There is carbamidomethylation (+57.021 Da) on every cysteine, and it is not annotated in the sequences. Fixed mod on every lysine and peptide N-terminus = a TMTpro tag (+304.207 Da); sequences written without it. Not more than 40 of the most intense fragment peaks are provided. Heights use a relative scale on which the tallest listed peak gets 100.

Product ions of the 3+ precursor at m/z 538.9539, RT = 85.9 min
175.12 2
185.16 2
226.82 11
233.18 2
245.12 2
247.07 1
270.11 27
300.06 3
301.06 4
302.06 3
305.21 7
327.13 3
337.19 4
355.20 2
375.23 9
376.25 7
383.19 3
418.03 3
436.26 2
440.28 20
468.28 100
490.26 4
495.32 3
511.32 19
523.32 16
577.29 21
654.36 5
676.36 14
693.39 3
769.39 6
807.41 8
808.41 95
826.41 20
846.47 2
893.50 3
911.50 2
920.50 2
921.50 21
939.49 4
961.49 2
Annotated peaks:
175.12  y1
245.12  y2-NH3
305.21  tag ion
375.23  y3
376.25  b1
490.26  y4
495.32  a2
523.32  b2
577.29  y5
654.36  b3
676.36  y6
769.39  b4
826.41  b5
846.47  y8
911.50  a6
939.49  b6
961.49  y9
Shortlist:
1. AFMDGLVSDLSR - 0.99
Modified residues: only the fixed ones; Elemental formula: C64[13C]7H116N16[15N]2O22S; Calculated mass: 1613.8408 Da; Share of listed intensity explained: 27%; Bond coverage: 10 of 11; Taxon: Bdellovibrio bacteriovorus; Precursor neutral mass: 1613.840 Da; Residues whose order the peaks leave open: L10-S11

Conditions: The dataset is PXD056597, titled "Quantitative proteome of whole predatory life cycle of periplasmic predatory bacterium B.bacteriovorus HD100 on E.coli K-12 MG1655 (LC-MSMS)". Sample origin: Bdellovibrio bacteriovorus HD100. The sample: strain: HD100 and K-12 MG1655; material: cell pellet; genotype: wild type; medium: Ca/HEPES buffer. The proteins were cleaved with trypsin. Spectra were acquired on Orbitrap Fusion Lumos.